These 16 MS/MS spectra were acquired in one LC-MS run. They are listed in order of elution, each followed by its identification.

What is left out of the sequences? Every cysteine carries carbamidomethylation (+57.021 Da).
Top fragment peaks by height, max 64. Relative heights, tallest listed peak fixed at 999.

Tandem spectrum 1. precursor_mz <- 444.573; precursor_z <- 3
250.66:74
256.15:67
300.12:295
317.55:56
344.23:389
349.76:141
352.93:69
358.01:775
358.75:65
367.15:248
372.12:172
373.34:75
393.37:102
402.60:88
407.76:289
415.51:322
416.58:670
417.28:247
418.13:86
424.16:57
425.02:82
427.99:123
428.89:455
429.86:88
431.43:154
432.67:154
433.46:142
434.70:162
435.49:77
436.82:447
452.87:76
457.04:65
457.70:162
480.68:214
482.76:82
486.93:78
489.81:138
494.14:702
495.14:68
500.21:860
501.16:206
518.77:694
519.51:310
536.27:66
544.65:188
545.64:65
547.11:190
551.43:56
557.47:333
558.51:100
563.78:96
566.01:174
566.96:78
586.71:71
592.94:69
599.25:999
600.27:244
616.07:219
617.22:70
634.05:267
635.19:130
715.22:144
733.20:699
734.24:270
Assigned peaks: 372.12 -> y3+ +QPK | 500.21 -> y4+ +Q | 250.66 -> y4++ | 599.25 -> y5+ +V | 300.12 -> y5++ | 349.76 -> y6++ +V | 393.37 -> y7++ +S | 428.89 -> y8++ +A | 547.11 -> b5+ | 317.55 -> b6++ +S | 733.20 -> b7+ +V | 367.15 -> b7++ | 416.58 -> b8++ +V | 480.68 -> b9++ +Q | 544.65 -> b10++ +Q | 715.22 -> b7-H2O+ | 407.76 -> b8-H2O++ | 501.16 -> y4+ isotope | 600.27 -> y5+ isotope | 734.24 -> b7+ isotope
Call: KM(+15.99)EAASVVQQPK 99%
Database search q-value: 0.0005 | Source protein: PTS system mannose-specific EIIAB component (C8U37_10881, A0A2T5IL11) | Protein positions: 137-148

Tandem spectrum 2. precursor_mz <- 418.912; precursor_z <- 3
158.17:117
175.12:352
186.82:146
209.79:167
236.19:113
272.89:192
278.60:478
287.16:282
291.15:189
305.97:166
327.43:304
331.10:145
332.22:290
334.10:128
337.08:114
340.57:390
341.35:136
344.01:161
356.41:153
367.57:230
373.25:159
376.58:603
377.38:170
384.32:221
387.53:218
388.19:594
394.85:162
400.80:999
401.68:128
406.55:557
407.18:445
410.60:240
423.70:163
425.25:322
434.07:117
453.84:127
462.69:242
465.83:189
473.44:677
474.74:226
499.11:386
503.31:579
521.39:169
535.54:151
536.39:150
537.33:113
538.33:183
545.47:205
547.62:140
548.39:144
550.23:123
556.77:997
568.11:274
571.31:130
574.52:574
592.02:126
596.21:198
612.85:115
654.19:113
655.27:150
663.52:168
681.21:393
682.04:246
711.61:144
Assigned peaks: 175.12 -> y1+ +R | 331.10 -> y3+ +GV | 388.19 -> y4+ +G | 503.31 -> y5+ +D | 574.52 -> y6+ +A | 400.80 -> y8++ +II | 556.77 -> y11++ +SKP | 376.58 -> b8++ | 462.69 -> b10++ +DG
Call: AASKPIIADGGVR 99%
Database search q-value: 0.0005 | Source protein: GMP reductase (guaC, A0A2T5IK28) | Protein positions: 198-210

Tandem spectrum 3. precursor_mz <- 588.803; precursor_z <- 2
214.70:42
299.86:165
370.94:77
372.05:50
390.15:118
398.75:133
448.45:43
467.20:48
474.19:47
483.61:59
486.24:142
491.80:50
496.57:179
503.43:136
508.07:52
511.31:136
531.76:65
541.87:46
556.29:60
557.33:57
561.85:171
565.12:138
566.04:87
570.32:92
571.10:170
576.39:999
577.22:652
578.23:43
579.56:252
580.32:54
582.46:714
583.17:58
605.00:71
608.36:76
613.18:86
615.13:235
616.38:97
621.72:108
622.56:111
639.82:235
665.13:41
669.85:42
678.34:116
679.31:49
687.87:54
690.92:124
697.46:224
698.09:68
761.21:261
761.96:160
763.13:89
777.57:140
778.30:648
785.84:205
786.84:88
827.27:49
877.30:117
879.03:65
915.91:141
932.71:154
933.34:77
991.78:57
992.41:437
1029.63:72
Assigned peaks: 486.24 -> y4+ | 615.13 -> y5+ +E | 778.30 -> y6+ +Y | 877.30 -> y7+ +V | 992.41 -> y8+ +D | 496.57 -> y8++ | 299.86 -> b3+ +ALD | 933.34 -> b8+ | 761.21 -> y6-NH3+ | 370.94 -> a4+ | 579.56 -> precursor-H2O++
Call: ALDVYENQPK 99%
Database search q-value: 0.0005 | Source protein: Glycogen synthase (glgA, A0A2T5IN53) | Protein positions: 437-446

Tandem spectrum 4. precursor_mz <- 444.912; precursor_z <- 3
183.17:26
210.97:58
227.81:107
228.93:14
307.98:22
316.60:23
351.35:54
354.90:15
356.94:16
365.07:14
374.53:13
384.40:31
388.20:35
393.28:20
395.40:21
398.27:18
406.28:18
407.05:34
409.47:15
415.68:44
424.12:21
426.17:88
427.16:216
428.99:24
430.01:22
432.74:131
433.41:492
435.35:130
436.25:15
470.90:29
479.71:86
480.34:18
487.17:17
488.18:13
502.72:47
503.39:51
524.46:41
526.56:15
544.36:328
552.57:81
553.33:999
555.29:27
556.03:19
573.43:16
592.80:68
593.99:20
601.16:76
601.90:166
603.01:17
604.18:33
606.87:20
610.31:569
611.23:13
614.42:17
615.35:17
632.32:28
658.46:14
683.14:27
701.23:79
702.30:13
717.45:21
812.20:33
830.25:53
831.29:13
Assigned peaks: 388.20 -> y3+ +IQK | 604.18 -> y5+ +TD | 701.23 -> y6+ +P | 351.35 -> y6++ | 479.71 -> y8++ +KE | 553.33 -> y9++ +F | 610.31 -> y10++ +N | 227.81 -> b2+ +LN | 632.32 -> b5+ +FKE | 316.60 -> b5++ | 544.36 -> y9-H2O++ | 210.97 -> b2-NH3+ | 702.30 -> y6+ isotope
Call: LNFKEPTDIQK 99%
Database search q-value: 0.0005 | Source protein: DEAD-box ATP-dependent RNA helicase CshB (cshB, A0A2T5ILC8) | Protein positions: 19-29

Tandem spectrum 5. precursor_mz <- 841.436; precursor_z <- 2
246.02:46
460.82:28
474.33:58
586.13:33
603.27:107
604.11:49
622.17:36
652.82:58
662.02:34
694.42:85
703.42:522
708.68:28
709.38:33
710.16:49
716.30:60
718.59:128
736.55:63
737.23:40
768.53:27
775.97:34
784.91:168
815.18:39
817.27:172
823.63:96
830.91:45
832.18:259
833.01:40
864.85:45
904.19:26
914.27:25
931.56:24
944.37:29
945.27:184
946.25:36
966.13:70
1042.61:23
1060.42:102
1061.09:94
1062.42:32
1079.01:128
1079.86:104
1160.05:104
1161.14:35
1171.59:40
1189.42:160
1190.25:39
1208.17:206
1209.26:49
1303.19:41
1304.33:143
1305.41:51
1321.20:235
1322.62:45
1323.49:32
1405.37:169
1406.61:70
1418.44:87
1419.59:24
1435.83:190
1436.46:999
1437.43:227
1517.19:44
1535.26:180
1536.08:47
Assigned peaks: 246.02 -> y2+ +VK | 603.27 -> y5+ +EID | 716.30 -> y6+ +I | 817.27 -> y7+ +T | 945.27 -> y8+ +K | 1060.42 -> y9+ +D | 1189.42 -> y10+ +E | 1405.37 -> y12+ +TD | 703.42 -> y12++ | 784.91 -> y13++ +Y | 622.17 -> b5+ | 737.23 -> b6+ +D | 966.13 -> b8+ +KT | 1208.17 -> b10+ +IE | 1321.20 -> b11+ +I | 1436.46 -> b12+ +D | 718.59 -> b12++ | 694.42 -> y12-H2O++ | 1062.42 -> b9-NH3+ | 1418.44 -> b12-H2O+ | 1304.33 -> y11+ or b11-NH3+ | 832.18 -> precursor-H2O++ | 946.25 -> y8+ isotope | 1209.26 -> b10+ isotope | 1437.43 -> b12+ isotope
Call: LYTDEDKTIEIDVK 99%
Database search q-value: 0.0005 | Source protein: DNA-directed RNA polymerase subunit alpha (rpoA, A0A2T5IP77) | Protein positions: 89-102

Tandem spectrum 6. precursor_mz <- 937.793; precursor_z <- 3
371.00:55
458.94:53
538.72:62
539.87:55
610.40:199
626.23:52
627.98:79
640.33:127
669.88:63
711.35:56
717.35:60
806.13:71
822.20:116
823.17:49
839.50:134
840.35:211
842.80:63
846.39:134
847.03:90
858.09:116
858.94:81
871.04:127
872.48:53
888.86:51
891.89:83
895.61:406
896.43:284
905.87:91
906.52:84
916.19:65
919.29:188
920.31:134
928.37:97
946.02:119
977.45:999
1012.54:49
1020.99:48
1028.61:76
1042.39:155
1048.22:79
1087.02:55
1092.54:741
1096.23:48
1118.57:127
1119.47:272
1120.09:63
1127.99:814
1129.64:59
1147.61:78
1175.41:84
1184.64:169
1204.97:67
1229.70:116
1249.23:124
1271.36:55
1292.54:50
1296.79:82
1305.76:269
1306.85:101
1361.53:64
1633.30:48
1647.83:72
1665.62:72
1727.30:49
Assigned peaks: 895.61 -> y16++ | 977.45 -> y17++ +Y | 1042.39 -> y18++ +E | 1092.54 -> y19++ +T | 1127.99 -> y20++ +A | 1184.64 -> y21++ +I | 1249.23 -> y22++ +E | 871.04 -> y23+++ +N | 1118.57 -> b10+ | 610.40 -> b6-H2O+ | 711.35 -> b7-H2O+ | 840.35 -> b8-H2O+ | 1229.70 -> b11-H2O+ | 1119.47 -> y20-NH3++ or y20-H2O++
Call: TVNEIATEYPEVTVDHLYVDAASM(+15.99)K 90%
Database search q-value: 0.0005 | Source protein: 3-isopropylmalate dehydrogenase (leuB, A0A2T5IAW4) | Protein positions: 198-222

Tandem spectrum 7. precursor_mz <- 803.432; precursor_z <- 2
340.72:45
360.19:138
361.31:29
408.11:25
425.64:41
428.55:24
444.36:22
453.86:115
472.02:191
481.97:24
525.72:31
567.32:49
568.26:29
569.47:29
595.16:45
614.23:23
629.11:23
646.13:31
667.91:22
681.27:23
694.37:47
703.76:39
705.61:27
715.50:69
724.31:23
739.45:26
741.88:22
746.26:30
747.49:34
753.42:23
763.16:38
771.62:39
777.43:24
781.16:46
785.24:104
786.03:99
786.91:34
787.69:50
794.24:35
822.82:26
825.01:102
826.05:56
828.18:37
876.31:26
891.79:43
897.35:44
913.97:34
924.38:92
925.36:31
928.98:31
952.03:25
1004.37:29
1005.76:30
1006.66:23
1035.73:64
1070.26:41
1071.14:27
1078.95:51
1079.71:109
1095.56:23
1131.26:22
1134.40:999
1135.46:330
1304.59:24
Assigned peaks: 481.97 -> y4+ | 595.16 -> y5+ +L | 724.31 -> y6+ +E | 825.01 -> y7+ +T | 924.38 -> y8+ +V | 1134.40 -> y10+ +PI | 1304.59 -> y12+ +GL | 472.02 -> b5+ | 781.16 -> b8+ +PIV | 763.16 -> b8-H2O+ | 453.86 -> b5-H2O+ or y8-H2O++ | 826.05 -> y7+ isotope | 925.36 -> y8+ isotope | 1135.46 -> y10+ isotope
Call: EATGLPIVTELM(+15.99)STK 99%
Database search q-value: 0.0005 | Source protein: 3-deoxy-D-arabinoheptulosonate-7-phosphate synthase (C8U37_10596, A0A2T5IN00) | Protein positions: 155-169

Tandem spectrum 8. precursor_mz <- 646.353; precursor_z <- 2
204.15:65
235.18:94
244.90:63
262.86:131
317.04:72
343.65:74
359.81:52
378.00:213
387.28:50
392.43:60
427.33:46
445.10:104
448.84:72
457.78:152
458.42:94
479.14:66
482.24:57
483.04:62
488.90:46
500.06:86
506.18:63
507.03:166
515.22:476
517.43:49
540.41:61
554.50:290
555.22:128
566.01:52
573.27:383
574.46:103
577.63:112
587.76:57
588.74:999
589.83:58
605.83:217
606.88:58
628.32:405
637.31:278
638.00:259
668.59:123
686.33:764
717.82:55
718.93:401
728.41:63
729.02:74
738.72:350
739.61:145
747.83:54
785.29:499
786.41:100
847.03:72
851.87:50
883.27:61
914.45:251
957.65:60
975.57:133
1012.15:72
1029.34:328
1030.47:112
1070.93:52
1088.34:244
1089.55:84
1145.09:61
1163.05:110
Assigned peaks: 204.15 -> y2+ +GK | 317.04 -> y3+ +L | 445.10 -> y4+ +Q | 573.27 -> y5+ +K | 686.33 -> y6+ +L | 343.65 -> y6++ | 785.29 -> y7+ +V | 914.45 -> y8+ +E | 457.78 -> y8++ | 1029.34 -> y9+ +D | 515.22 -> y9++ | 588.74 -> y10++ +F | 262.86 -> b2+ +DF | 378.00 -> b3+ +D | 507.03 -> b4+ +E | 605.83 -> b5+ +V | 718.93 -> b6+ +L | 1088.34 -> b9+ +KQL | 555.22 -> y5-H2O+ | 244.90 -> b2-H2O+ | 359.81 -> b3-H2O+ | 488.90 -> b4-H2O+ | 637.31 -> precursor-H2O++ | 638.00 -> precursor-NH3++ | 574.46 -> y5+ isotope | 606.88 -> b5+ isotope | 786.41 -> y7+ isotope | 1030.47 -> y9+ isotope
Call: DFDEVLKQLGK 99%
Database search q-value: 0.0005 | Source protein: Large ribosomal subunit protein bL25 (rplY, A0A2T5IE17) | Protein positions: 45-55

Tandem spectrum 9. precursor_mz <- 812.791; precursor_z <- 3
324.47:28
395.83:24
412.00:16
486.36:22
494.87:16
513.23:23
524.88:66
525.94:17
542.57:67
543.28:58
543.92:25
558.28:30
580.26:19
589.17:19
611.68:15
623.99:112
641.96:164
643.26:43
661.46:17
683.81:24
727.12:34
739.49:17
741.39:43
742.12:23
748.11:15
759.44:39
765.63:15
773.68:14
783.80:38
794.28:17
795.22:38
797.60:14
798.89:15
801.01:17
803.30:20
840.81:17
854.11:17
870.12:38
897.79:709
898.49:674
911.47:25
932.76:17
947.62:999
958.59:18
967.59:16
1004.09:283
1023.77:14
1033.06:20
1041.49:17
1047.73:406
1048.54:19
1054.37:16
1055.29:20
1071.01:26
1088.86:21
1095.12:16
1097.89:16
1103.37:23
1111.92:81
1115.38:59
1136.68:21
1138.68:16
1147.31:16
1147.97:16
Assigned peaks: 870.12 -> y8+ | 897.79 -> y18++ | 947.62 -> y19++ +V | 1004.09 -> y20++ +I | 1047.73 -> y21++ +S | 1111.92 -> y22++ +E | 641.96 -> b7+ | 1055.29 -> b11+ | 727.12 -> b16++ | 1088.86 -> b23++ | 795.22 -> y7-H2O+ | 524.88 -> b6-H2O+ | 623.99 -> b7-H2O+ | 525.94 -> b6-H2O+ isotope
Call: AAAESIVPNTTGAAKAIGDVLPELK 99%
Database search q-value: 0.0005 | Source protein: Glyceraldehyde-3-phosphate dehydrogenase (C8U37_105161, A0A2T5IN64) | Protein positions: 201-225

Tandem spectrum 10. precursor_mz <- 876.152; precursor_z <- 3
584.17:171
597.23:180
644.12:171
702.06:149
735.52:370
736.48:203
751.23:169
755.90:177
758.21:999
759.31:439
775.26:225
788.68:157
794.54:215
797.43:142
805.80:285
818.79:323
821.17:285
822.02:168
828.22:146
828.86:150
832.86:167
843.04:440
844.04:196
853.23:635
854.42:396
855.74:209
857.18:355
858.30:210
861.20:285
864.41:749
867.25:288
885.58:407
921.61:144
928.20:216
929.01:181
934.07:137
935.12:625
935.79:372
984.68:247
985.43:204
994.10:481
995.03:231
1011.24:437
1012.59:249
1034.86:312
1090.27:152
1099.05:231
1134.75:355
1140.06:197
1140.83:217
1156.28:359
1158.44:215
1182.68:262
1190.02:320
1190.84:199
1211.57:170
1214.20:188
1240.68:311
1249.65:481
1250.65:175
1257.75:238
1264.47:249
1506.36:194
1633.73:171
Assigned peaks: 758.21 -> y7+ | 857.18 -> y8+ +V | 994.10 -> y9+ +H | 735.52 -> y13++ | 828.86 -> y15++ +AD | 928.20 -> y17++ +AK | 984.68 -> y18++ +L | 1034.86 -> y19++ +V | 1099.05 -> y20++ +E | 1134.75 -> y21++ +A | 794.54 -> y22+++ +I | 1156.28 -> b12+ | 885.58 -> b17++ | 935.12 -> b18++ +V | 1190.02 -> b23++ | 1240.68 -> b24++ +T | 644.12 -> y6-NH3+ | 759.31 -> y7+ isotope | 858.30 -> y8+ isotope | 995.03 -> y9+ isotope
Call: ASSIAEVLAKADYISIHVPVNAETK 99%
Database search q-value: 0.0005 | Source protein: D-3-phosphoglycerate dehydrogenase (C8U37_105167, A0A2T5IN82) | Protein positions: 182-206

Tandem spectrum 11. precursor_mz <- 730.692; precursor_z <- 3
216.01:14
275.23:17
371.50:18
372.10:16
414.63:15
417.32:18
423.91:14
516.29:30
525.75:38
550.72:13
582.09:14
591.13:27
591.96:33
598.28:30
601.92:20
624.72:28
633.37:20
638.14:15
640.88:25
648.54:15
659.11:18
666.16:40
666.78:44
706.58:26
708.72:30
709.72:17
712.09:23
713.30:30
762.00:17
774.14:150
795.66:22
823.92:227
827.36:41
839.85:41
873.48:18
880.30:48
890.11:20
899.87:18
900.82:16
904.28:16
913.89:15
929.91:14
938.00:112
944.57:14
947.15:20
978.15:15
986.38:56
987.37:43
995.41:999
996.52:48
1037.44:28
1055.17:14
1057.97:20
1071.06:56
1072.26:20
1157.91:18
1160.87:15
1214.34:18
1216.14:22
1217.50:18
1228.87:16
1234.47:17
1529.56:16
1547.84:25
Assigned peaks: 1547.84 -> y14+ | 774.14 -> y14++ | 823.92 -> y15++ +V | 880.30 -> y16++ +L | 938.00 -> y17++ +D | 995.41 -> y18++ +D | 624.72 -> b12++ | 986.38 -> y18-H2O++ | 516.29 -> a5+
Call: SIDDLVNEFAGSGYGNFKEK 90%
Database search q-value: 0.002 | Source protein: Tryptophan--tRNA ligase (trpS, A0A2T5IQZ5) | Protein positions: 256-275

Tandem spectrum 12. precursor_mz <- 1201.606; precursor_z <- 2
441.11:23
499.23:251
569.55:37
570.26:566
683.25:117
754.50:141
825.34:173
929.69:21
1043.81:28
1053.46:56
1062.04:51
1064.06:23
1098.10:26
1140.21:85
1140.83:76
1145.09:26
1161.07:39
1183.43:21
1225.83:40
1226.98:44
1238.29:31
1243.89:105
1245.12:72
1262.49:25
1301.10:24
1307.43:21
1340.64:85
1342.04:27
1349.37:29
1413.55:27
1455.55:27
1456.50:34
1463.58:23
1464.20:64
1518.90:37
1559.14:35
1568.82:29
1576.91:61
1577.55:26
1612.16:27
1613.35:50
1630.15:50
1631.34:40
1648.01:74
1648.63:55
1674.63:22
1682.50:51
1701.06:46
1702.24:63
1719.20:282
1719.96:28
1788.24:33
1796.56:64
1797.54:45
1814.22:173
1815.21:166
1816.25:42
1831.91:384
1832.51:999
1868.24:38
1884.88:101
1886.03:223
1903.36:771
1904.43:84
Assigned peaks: 499.23 -> y4+ | 570.26 -> y5+ +A | 683.25 -> y6+ +L | 754.50 -> y7+ +A | 825.34 -> y8+ +A | 1053.46 -> y10+ +DL | 1140.21 -> y11+ +S | 1340.64 -> y13+ +TV | 1455.55 -> y14+ +D | 1568.82 -> y15+ +L | 1262.49 -> b11+ | 1349.37 -> b12+ +S | 1577.55 -> b14+ +DL | 1648.63 -> b15+ +A | 1832.51 -> b17+ +AL
Call: EFAEENNLDTVSDLAALAPNLR 99%
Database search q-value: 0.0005 | Source protein: Osmoprotectant transport system substrate-binding protein (C8U37_106127, A0A2T5IMF5) | Protein positions: 146-167

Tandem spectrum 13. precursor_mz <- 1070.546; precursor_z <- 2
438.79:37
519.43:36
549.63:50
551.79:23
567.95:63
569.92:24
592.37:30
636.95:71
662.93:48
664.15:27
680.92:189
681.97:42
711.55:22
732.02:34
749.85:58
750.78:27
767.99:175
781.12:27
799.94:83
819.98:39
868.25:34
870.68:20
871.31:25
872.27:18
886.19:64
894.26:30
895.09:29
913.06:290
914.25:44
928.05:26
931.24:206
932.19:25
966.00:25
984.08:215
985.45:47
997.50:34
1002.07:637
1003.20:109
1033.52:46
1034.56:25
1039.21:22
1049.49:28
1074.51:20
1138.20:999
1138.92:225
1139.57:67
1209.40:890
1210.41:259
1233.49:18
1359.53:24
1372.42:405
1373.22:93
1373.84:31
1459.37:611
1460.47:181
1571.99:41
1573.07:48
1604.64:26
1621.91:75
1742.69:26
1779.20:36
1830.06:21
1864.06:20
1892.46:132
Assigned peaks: 781.12 -> y7+ | 928.05 -> y8+ +M(+15.99) | 1138.20 -> y10+ +PI | 1209.40 -> y11+ +A | 1372.42 -> y12+ +Y | 1459.37 -> y13+ +S | 868.25 -> y15++ +YL | 567.95 -> b4+ | 680.92 -> b5+ +L | 767.99 -> b6+ +S | 931.24 -> b7+ +Y | 1002.07 -> b8+ +A | 1892.46 -> b16+ | 662.93 -> b5-H2O+ | 913.06 -> b7-H2O+ | 984.08 -> b8-H2O+ | 681.97 -> b5+ isotope | 1003.20 -> b8+ isotope | 1210.41 -> y11+ isotope | 1460.47 -> y13+ isotope
Call: EFQYLSYAPIM(+15.99)YVSAITK 99%
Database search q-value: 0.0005 | Source protein: GTPase Der (der, A0A2T5ILJ8) | Protein positions: 317-334

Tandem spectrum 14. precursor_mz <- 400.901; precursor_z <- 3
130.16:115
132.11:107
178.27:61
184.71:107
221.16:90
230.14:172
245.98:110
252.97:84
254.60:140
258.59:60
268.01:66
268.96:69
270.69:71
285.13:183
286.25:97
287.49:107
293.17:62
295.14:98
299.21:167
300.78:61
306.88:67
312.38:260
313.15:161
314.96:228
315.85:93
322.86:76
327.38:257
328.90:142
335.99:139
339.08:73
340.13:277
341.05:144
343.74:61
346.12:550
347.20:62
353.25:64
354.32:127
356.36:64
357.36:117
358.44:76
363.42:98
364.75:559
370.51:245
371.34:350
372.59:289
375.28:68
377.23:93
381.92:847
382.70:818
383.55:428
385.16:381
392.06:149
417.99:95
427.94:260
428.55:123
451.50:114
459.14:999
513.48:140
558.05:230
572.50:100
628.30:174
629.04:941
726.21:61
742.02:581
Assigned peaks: 346.12 -> y3+ +NGR | 459.14 -> y4+ +L | 230.14 -> y4++ | 558.05 -> b5+ | 629.04 -> b6+ +A | 314.96 -> b6++ | 742.02 -> b7+ +I | 371.34 -> b7++ | 513.48 -> b10++ +LNG
Call: MAILEAILNGR 95%
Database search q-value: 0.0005 | Source protein: Aspartate carbamoyltransferase (pyrB, A0A2T5IL26) | Protein positions: 299-309

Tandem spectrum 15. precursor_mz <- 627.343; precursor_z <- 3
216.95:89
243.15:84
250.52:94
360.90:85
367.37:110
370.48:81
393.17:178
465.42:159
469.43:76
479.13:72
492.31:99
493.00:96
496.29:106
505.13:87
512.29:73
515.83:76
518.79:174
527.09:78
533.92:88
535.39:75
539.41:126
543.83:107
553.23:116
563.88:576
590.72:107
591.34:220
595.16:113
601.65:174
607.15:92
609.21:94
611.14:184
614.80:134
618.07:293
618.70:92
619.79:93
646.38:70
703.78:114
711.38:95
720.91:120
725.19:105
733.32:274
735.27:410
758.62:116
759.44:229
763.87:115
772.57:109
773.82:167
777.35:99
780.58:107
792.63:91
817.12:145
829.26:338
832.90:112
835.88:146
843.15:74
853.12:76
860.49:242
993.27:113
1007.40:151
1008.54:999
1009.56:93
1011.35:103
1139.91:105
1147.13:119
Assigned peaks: 393.17 -> y3+ +AM(+15.99)R | 492.31 -> y4+ +V | 367.37 -> y7++ +IGA | 1011.35 -> y9+ +YD | 611.14 -> y11++ +PL | 735.27 -> b14-H2O++ | 733.32 -> y7+ or y13++
Call: LTSIMLPLYDIGAVAM(+15.99)R 90%
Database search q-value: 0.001 | Source protein: Catabolite control protein A (C8U37_109115, A0A2T5IKK2) | Protein positions: 288-304

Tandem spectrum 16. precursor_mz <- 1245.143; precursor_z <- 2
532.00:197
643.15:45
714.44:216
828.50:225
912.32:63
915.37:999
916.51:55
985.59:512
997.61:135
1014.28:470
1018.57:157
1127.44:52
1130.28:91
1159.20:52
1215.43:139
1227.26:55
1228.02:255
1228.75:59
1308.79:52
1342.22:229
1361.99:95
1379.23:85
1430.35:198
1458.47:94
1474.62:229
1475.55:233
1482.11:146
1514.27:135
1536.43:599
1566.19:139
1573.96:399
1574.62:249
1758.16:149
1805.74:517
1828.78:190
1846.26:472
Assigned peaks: 643.15 -> y5+ | 714.44 -> y6+ +A | 828.50 -> y7+ +N | 915.37 -> y8+ +S | 1014.28 -> y9+ +V | 1127.44 -> y10+ +L | 1805.74 -> y16+ | 1475.55 -> b13+ | 1574.62 -> b14+ +V | 1130.28 -> b10-NH3+ | 1458.47 -> b13-NH3+ | 1828.78 -> b17-H2O+ | 916.51 -> y8+ isotope
Call: ELAEQLYQTASQLVSNAPEEIR 90%
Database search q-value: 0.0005 | Source protein: DEAD-box ATP-dependent RNA helicase CshB (cshB, A0A2T5ILC8) | Protein positions: 80-101

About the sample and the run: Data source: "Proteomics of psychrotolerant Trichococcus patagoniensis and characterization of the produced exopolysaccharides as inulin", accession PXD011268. Biological source: Trichococcus patagoniensis. The sample: strain: DSM 18806T; material: cells; treatment: growth at 0 °C; extract: French press lysate, in-gel tryptic digest; fraction: gel slice c. The peptides result from digestion with trypsin. How were the spectra acquired? On LTQ Orbitrap, using CID. Fragment tolerance: 0.5 m/z.